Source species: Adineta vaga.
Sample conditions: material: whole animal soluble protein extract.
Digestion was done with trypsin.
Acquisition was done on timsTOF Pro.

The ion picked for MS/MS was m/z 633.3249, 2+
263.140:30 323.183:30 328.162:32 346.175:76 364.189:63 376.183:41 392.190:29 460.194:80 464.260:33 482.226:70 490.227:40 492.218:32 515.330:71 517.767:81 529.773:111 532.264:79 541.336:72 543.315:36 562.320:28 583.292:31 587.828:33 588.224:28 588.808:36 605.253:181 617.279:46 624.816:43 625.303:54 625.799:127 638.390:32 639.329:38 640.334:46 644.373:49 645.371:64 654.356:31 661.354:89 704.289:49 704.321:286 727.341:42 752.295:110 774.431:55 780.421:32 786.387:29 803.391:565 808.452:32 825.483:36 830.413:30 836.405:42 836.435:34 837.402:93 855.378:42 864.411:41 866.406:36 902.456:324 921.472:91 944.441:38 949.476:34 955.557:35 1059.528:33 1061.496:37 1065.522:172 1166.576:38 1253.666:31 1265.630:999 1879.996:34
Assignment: VTYVVVDEADR
Conf.: 0.99
Modified residues: none; Formula: C55H88N14O20; Calculated monoisotopic mass: 1264.6299 Da; Precursor error: +4.2 ppm; Matched intensity: 53%; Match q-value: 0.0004
Fragment annotation:
490.227  y(4)
605.253  y(5)
704.321  y(6)
803.391  y(7)
902.456  y(8)
1065.522  y(9)
1166.576  y(10)
364.189  b(3)
562.320  b(5)
588.224  y(5)-NH3
346.175  b(3)-H2O
624.816  p-NH3²⁺
1265.630  p